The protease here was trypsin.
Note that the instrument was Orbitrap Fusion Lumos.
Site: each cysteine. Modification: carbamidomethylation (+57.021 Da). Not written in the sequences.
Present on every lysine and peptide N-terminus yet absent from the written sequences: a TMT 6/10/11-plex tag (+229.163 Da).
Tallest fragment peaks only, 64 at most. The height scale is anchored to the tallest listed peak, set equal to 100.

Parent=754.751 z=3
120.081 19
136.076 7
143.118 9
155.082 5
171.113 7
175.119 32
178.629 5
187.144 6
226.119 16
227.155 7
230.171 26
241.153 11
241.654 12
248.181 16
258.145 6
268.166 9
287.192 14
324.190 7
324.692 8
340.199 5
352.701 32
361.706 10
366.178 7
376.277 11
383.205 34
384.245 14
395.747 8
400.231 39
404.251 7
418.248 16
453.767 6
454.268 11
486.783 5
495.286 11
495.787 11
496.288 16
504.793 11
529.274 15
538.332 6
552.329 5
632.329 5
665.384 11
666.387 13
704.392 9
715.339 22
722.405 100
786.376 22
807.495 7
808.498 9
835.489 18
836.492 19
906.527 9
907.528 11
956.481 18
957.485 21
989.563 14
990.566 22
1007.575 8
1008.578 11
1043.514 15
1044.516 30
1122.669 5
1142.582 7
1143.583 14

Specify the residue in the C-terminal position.
Arginine, R.

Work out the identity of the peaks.
b6 722.41 | y3 400.23 | y3-NH3 383.21 | y1 175.12 | intact tag 230.17 | y6 715.34 | y7 786.38 | y9 956.48 | b7 835.49 | internal PQ 226.12 | y10 1043.51 | y4 529.27 | b2 384.25 | b9-H2O 989.56 | b1 287.19 | b5 665.38 | b8 906.53 | b6-H2O 704.39 | internal GI-CO 143.12 | b9 1007.58 | a7 807.50 | internal GI 171.11 | y11 1142.58 | internal SGI 258.15

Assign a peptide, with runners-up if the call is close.
GPPPSGIATLVSGIAGEEPQR
Confidence: 0.99